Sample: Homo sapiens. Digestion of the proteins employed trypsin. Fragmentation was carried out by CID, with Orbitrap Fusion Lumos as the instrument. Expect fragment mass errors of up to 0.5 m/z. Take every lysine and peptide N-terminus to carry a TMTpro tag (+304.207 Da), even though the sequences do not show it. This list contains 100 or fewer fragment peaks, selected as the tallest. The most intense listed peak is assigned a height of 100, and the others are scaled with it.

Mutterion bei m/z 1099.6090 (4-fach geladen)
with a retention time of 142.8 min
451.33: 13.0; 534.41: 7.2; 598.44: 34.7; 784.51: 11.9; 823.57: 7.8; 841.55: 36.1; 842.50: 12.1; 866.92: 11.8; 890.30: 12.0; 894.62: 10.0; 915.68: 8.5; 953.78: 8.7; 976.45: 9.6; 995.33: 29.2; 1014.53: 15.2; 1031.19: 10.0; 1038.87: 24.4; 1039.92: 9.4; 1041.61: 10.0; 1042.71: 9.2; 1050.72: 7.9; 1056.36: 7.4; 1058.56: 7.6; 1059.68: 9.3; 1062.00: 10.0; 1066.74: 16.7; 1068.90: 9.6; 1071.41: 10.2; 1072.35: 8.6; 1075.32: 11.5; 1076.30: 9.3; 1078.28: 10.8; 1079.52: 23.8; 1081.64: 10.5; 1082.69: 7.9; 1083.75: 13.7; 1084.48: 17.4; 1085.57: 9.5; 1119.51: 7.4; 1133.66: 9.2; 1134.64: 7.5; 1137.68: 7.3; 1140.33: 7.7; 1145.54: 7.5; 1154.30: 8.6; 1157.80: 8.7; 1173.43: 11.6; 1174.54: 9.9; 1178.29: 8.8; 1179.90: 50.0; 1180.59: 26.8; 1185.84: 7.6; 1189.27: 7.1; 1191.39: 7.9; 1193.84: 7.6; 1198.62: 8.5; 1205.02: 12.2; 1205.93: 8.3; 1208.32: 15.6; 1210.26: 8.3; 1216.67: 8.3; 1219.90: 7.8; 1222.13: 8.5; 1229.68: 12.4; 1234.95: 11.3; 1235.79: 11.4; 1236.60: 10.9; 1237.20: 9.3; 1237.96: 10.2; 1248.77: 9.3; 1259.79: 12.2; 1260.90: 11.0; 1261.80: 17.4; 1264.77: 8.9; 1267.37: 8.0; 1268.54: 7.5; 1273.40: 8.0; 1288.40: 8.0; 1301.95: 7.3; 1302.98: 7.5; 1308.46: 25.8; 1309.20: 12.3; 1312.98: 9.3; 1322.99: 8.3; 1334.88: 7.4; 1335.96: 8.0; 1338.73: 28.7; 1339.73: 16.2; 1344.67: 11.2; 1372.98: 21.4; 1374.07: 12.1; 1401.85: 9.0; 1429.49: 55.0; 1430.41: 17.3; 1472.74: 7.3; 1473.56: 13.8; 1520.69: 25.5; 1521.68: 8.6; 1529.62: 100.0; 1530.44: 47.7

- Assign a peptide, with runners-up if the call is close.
  NSFGLAPAAPLQVHAPLSPNQTVEISLPLSTVGSVM[Oxidation]K (very strong)

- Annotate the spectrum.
  1529.62: b27++
1429.49: b25++
841.55: y5
598.44: y2
995.33: b17++
1338.73: y10
1308.46: b23++
1038.87: b18++
1372.98: b24++
1339.73: y10 isotope
1208.32: b21++
451.33: y1
1309.20: y22++
842.50: y5 isotope
890.30: b15++
784.51: y4
1344.67: y23++
894.62: b6
1041.61: y7
1133.66: b9
1335.96: y23-H2O++
1134.64: b9 isotope
1472.74: b26++